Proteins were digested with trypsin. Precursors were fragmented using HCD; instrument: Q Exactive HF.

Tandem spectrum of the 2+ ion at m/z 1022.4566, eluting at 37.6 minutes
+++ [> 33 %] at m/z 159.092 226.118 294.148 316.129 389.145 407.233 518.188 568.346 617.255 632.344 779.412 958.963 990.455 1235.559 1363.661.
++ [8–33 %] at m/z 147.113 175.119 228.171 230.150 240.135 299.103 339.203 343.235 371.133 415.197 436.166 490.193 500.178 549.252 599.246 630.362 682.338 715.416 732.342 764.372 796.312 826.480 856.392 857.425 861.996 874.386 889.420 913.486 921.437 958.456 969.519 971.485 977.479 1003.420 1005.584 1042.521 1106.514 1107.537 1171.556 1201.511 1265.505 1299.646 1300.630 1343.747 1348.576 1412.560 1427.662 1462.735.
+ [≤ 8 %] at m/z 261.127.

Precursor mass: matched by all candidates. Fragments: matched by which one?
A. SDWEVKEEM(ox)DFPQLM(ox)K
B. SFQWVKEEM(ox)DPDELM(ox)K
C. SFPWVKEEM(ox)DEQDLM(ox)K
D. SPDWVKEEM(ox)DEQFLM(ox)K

A fits best. Matched b and y ion counts: 14 for A, 4 for B, 3 for C and 4 for D.

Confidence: confident, 99%
Labelled peaks: {"y1": 147.11, "immonium W": 159.09, "y2-CH4SO": 230.15, "y2": 294.15, "int. PQL": 339.20, "y3-CH4SO": 343.24, "b3-H2O": 371.13, "b3": 389.15, "y3": 407.23, "int. WEV": 415.20, "a4": 490.19, "b4-H2O": 500.18, "b4": 518.19, "y5-CH4SO": 568.35, "b5-H2O": 599.25, "b5": 617.26, "y5": 632.34, "y6-CH4SO": 715.42, "y6": 779.41, "b7-H2O": 856.39, "b7": 874.39, "y14²⁺": 921.44, "y8-CH4SO": 977.48, "precursor-CH4SO²⁺": 990.46, "b8": 1003.42, "y9-CH4SO": 1106.51, "y10-CH4SO": 1235.56, "b10": 1265.51, "b11-CH4SO": 1348.58, "y11-CH4SO": 1363.66, "b11": 1412.56, "y11": 1427.66}